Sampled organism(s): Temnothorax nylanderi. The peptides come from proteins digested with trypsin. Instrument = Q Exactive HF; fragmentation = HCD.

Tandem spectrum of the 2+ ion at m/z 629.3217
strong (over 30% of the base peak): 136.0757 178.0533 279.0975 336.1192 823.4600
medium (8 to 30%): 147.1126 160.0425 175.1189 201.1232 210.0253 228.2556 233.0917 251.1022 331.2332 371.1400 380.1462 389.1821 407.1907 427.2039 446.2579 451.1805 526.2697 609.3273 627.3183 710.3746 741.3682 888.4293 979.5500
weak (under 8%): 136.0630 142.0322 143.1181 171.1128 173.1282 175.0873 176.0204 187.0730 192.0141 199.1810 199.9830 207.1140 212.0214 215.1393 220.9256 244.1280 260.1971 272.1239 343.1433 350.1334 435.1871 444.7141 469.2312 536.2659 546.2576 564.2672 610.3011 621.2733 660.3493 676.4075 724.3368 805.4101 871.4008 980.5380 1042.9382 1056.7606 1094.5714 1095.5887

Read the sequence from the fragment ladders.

Taking the precursor at m/z 629.3217 with its charge of 2+, we get a neutral mass of 1256.629 Da.

y series read C-terminus first; origin at water plus a proton (19.018):
y1 147.1126: +128.0948 = K
y2 260.1971: +113.0845 = L/I
y3 331.2332: +71.0361 = A
y4 446.2579: +115.0247 = D
y5 609.3273: +163.0694 = Y
y6 710.3746: +101.0473 = T
y7 823.4600: +113.0854 = L/I
y? 979.5500: +156.0900 = a gap that could be R, or G + V
y? 1094.5714: +115.0214 = D
Final y -> MH+: 163.06 = Y

b fragments, read from the N-terminus, starting with one proton (1.007):
b2 279.0975: +278.0902 = a gap that could be D + Y, or F + M, or M + M(+15.99)
b3 336.1192: +57.0217 = G
b4 435.1871: +99.0679 = V

For the matched peptide, YDGVITYDALK, the calculated mass is 1256.629 Da. The ladders do not distinguish L from I.

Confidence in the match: near certain, 99%
Ions assigned:
147.1126  y1+
260.1971  y2+
331.2332  y3+
446.2579  y4+
609.3273  y5+
710.3746  y6+
823.4600  y7+
979.5500  y9+
1094.5714  y10+
279.0975  b2+
336.1192  b3+
435.1871  b4+
251.1022  a2+
407.1907  a4+
187.0730  internal DA
215.1393  internal IT
272.1239  internal DGV
350.1334  internal YDA
380.1462  internal TYD
451.1805  internal TYDA
136.0757  Y immonium